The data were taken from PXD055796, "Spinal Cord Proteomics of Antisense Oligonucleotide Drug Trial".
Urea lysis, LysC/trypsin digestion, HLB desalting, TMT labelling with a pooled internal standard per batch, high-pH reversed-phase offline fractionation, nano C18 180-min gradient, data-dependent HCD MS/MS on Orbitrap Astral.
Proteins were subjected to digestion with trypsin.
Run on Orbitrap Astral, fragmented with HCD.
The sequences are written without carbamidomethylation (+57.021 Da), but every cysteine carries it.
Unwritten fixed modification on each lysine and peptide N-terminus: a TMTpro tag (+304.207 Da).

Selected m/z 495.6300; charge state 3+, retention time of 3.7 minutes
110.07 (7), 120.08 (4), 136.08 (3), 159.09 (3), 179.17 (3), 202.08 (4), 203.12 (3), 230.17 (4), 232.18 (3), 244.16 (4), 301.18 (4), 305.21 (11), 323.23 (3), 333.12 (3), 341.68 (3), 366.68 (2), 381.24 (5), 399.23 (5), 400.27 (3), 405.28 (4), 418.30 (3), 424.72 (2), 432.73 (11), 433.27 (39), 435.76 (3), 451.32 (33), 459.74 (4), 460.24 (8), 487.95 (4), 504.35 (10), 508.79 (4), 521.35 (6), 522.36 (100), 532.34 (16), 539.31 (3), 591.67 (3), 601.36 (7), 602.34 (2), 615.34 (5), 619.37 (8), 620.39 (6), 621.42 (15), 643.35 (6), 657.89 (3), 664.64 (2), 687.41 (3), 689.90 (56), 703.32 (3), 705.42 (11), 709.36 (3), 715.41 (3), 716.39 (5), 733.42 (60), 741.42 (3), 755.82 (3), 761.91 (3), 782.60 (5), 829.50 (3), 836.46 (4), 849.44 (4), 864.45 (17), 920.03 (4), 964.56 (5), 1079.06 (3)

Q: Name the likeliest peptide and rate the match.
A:
1) QVSNMVAK	99%

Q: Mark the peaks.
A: int. SN at 202.08, intact tag at 305.21, int. SNM at 333.12, a1 at 405.28, b1 at 433.27, y1 at 451.32, y2 at 522.36, b2 at 532.34, b3-18 at 601.36, b3-17 at 602.34, b3 at 619.37, y3 at 621.42, a4 at 705.42, b4-18 at 715.41, b4-17 at 716.39, b4 at 733.42, a5 at 836.46, b5 at 864.45

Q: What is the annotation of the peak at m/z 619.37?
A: m/z: 619.37 | Ion: b3 | Description: the first 3 residues (QVS), charge 1+

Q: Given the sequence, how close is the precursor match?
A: Theory gives m/z 495.6299; the error is then +0.3 ppm.

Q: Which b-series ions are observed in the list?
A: b1, b2, b3, b4 and b5.

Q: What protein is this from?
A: DNA-dependent protein kinase catalytic subunit (PRKDC, P78527), residues 322 to 329.